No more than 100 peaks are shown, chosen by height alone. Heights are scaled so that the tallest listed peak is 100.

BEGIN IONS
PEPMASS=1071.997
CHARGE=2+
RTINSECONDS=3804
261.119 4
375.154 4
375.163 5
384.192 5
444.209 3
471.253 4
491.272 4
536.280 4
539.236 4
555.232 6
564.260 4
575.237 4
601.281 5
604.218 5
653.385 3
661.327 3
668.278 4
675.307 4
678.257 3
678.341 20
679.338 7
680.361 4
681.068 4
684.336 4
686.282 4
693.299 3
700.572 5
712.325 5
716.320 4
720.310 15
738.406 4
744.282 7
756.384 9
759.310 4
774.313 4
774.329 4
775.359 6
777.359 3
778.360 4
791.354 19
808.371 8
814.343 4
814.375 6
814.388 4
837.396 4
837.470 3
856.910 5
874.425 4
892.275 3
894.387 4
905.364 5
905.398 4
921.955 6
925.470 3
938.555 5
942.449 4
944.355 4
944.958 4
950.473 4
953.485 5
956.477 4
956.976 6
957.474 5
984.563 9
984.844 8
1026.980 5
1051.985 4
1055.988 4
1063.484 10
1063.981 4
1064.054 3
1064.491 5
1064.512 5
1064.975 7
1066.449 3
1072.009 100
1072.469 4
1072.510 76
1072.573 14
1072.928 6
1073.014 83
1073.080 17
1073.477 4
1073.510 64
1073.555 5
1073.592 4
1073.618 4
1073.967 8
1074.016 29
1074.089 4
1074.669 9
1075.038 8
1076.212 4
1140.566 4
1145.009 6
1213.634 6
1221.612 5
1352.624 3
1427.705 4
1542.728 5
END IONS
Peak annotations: b4 444.209 | b5-H2O 555.232 | b6 720.310 | b7-NH3 774.329 | y16-NH3 2+ 777.359 | b7 791.354 | b8-NH3 905.364 | precursor-NH3 2+ 1063.484 | precursor-NH3 2+ M+1 1063.981 | precursor-NH3 2+ M+2 1064.491 | b10 1066.449 | precursor 2+ 1072.009 | precursor 2+ M+1 1072.510 | precursor 2+ M+2 1073.014 | precursor 2+ M+3 1073.510 | y13 1221.612
Top hit: TNLDEFAMGSGSTDGIFGPVK
Match confidence: 90%
Modifications: none
Formula: C93H143N23O33S
Bonds covered: 5 of 20
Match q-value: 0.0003
Order not fixed by the main ion series: T1-D4, E5-F6, G9-S10, G11-K21

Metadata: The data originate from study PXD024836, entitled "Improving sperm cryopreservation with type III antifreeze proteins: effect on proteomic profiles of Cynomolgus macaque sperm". Recorded for this sample: organism: Macaca fascicularis; material: sperm. Digestion: trypsin. Instrument for these spectra: timsTOF Pro.